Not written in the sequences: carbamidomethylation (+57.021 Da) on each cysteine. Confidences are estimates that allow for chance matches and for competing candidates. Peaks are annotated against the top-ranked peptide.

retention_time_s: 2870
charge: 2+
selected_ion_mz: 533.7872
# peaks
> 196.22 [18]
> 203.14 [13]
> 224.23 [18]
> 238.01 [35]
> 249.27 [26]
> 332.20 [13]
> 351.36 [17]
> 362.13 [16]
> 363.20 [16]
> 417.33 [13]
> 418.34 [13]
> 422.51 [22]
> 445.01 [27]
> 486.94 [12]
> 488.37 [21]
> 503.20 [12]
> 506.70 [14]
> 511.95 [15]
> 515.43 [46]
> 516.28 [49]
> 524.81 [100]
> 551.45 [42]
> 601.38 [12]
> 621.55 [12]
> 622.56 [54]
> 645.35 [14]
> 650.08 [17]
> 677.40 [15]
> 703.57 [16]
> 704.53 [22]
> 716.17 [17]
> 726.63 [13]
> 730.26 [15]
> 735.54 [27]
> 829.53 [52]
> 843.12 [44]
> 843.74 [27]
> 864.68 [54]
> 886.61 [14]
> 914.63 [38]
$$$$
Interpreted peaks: {"y(2)": 238.01, "y(3)": 351.36, "y(4)": 422.51, "y(5)": 551.45, "y(6)": 622.56, "y(7)": 735.54, "y(8)": 864.68, "b(2)": 203.14, "b(3)": 332.20, "b(5)": 516.28, "b(6)": 645.35, "b(8)": 829.53, "b(9)": 886.61, "a(4)": 417.33, "prec-18^2+": 524.81}
ID: AMEIAEALGR(+6.02) (very strong)
Mods: a heavy SILAC label on R10
Calculated mass: 1065.5584 Da
Precursor mass error: +1.3 ppm
Matched intensity: 51%
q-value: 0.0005
Residues whose order the peaks leave open: A1-M2

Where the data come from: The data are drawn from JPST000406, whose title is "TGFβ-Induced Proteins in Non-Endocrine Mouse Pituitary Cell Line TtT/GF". Sample origin: Mus musculus. Sample conditions: strain: TtT/GF; material: cultured cells; silac mix: vehicle (light) and TGFβ (heavy); fraction: fraction 4. Proteolysis was carried out with trypsin. Spectrometer: LTQ Orbitrap. Low-resolution MS/MS; allow 0.5 m/z on fragment masses.